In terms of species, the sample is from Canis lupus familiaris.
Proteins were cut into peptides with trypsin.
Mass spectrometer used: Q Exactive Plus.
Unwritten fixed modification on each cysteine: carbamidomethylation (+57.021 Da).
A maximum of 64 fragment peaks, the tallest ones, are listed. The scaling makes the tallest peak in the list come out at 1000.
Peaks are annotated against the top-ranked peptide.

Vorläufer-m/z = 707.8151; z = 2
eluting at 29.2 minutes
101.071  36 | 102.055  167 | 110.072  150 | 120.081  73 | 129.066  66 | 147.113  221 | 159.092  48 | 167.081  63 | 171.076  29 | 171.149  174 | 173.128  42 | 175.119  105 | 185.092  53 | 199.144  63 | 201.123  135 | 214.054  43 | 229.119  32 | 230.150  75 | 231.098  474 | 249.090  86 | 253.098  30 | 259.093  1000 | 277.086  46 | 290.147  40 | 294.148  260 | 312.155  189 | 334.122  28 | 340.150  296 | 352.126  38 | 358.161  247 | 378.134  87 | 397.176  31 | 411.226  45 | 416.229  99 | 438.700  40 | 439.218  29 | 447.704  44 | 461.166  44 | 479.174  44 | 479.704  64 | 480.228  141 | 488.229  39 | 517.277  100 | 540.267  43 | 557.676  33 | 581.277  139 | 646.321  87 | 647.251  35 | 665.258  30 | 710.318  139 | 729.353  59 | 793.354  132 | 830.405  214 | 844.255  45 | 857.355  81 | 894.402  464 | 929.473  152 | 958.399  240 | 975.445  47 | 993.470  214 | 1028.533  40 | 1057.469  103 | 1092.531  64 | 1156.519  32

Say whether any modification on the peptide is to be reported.
Yes, the peptide is modified: oxidation on M6 and oxidation on M10.

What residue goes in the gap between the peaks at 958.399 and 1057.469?
A residue mass of 99.068, that of valine (V), matches the observed gap of 99.070.

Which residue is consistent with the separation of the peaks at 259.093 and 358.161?
Difference 99.068, in line with valine (V) (residue mass 99.068).

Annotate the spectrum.
  102.055 a1
  147.113 y1
  159.092 W immonium
  171.149 internal VV-CO
  173.128 internal VT-CO
  199.144 internal VV
  201.123 internal VT
  229.119 internal EV
  230.150 y2-CH4SO
  231.098 a2
  249.090 internal TM(+15.99)
  259.093 b2
  277.086 internal M(+15.99)E
  294.148 y2
  334.122 internal WM(+15.99)
  340.150 b3-H2O
  358.161 b3
  378.134 internal TM(+15.99)E
  416.229 y3-CH4SO
  439.218 b4-H2O
  447.704 y7-CH4SO²⁺
  479.704 y7²⁺
  480.228 y3
  517.277 y4-CH4SO
  540.267 b5-H2O
  581.277 y4
  646.321 y5-CH4SO
  710.318 y5
  793.354 y6-CH4SO
  857.355 y6
  894.402 y7-CH4SO
  958.399 y7
  993.470 y8-CH4SO
  1057.469 y8

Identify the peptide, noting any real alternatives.
EEVVTM(+15.99)ETWM(+15.99)K
Confidence: 99%

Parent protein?
Glutathione S-transferase (A0A8C0NVB3), residues 52 to 62 (not unique: other genes encoding it, 9).

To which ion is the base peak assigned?
The signal at m/z 259.093 is annotated b2: the first 2 residues (EE), charge 1+.

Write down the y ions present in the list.
y1, y2, y3, y4, y5, y6, y7 and y8.

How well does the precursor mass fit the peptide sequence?
Error 0.0 ppm vs. calculated m/z 707.8151.